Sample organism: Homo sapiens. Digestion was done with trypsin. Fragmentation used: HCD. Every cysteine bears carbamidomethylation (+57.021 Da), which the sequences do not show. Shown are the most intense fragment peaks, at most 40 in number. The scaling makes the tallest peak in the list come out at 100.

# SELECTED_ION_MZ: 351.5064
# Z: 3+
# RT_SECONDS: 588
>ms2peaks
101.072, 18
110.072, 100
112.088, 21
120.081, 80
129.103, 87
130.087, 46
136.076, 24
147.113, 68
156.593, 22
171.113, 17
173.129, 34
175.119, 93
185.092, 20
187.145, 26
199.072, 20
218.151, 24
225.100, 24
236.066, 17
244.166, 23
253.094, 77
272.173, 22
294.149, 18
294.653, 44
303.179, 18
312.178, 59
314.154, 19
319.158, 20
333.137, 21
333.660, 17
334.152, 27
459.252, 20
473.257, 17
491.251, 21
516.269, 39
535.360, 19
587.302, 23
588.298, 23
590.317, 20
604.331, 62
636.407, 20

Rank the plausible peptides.
DHVGQGFHR
Reliability: confident, 99%

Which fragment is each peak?
110.072 Imm-H, 175.119 y1, 120.081 Imm-F, 253.094 b2, 312.178 y2, 516.269 y4, 334.152 b3-H2O, 225.100 a2, 156.593 y2 2+, 112.088 Imm-R-NH3, 459.252 y3, 314.154 y5-NH3 2+, 101.072 Imm-Q

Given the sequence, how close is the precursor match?
theoretical_mz=351.5055; error=+2.5 ppm.